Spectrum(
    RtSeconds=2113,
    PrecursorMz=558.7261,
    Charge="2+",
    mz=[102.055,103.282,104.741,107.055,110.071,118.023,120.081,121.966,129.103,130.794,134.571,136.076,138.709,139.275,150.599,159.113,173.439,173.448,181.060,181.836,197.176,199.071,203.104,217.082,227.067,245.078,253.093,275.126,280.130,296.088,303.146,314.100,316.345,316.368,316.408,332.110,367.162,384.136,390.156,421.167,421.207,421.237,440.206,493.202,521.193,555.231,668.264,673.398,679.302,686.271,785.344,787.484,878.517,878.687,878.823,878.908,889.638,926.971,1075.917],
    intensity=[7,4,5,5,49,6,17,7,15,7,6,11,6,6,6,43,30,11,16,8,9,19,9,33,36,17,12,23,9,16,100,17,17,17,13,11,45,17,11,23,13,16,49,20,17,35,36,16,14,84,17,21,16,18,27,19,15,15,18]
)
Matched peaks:
* 303.146 = y2 +HF
* 440.206 = y3 +H
* 555.231 = y4 +D
* 686.271 = y5 +M
* 785.344 = y6 +V
* 245.078 = b2 +ED
* 332.110 = b3 +S
* 668.264 = y5-H2O
* 227.067 = b2-H2O
* 314.100 = b3-H2O
* 102.055 = a1
* 217.082 = a2
* 253.093 = internal-DH
* 275.126 = internal-HH
* 384.136 = internal-MDH
* 390.156 = internal-DHH
* 521.193 = internal-MDHH
* 110.071 = Imm-H
* 120.081 = Imm-F
Proposed peptide: EDSVMDHHF
ID confidence: 0.99
Modified residues: none; Elemental formula: C47H65N13O17S; Theoretical neutral mass: 1115.4342 Da; Precursor mass error: +3.1 ppm; Matched intensity: 50%; Bonds covered: 6 of 8; Protein match: SERPINE1 mRNA-binding protein 1 (SERBP1, Q8NC51); Location: 336-344; Neutral mass: 1115.438 Da; Residues whose order the peaks leave open: E1-D2, H8-F9

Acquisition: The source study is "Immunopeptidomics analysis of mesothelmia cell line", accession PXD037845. Source species: Homo sapiens. No protease was used to prepare these peptides. The mass spectrometer used for acquisition was Orbitrap Fusion.